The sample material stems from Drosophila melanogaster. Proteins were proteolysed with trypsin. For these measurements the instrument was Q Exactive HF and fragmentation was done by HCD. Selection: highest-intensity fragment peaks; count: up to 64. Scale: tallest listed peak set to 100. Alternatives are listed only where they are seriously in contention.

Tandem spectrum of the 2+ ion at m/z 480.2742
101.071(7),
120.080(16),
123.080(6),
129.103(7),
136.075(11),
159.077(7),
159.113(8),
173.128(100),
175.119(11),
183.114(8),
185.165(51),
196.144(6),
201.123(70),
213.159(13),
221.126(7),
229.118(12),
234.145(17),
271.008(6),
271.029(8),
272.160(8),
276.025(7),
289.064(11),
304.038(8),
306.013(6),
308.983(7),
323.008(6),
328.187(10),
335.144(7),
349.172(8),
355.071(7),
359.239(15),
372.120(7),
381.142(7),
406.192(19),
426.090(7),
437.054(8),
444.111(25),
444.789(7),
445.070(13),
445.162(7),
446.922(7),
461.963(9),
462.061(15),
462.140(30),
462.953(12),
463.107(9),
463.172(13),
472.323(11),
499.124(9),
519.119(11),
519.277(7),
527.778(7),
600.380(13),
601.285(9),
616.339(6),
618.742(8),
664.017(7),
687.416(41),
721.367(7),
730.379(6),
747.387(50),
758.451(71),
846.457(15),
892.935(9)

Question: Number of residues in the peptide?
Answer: Peptide length = 9 residues.

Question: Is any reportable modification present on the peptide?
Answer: No, none to report.

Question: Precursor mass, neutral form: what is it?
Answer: It is 958.534 Da, since (m/z − 1.00728) × 2 gives that value.

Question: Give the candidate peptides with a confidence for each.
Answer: LVDLIGDSK (prob. 99%)

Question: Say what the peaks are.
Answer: 129.10 is y1-H2O | 185.17 is a2 | 213.16 is b2 | 234.15 is y2 | 328.19 is b3 | 349.17 is y3 | 406.19 is y4 | 519.28 is y5 | 747.39 is y7 | 846.46 is y8

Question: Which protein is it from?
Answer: RE14563p (Q6GKZ8), residues 83 to 91; number of other genes with the same peptide: 1.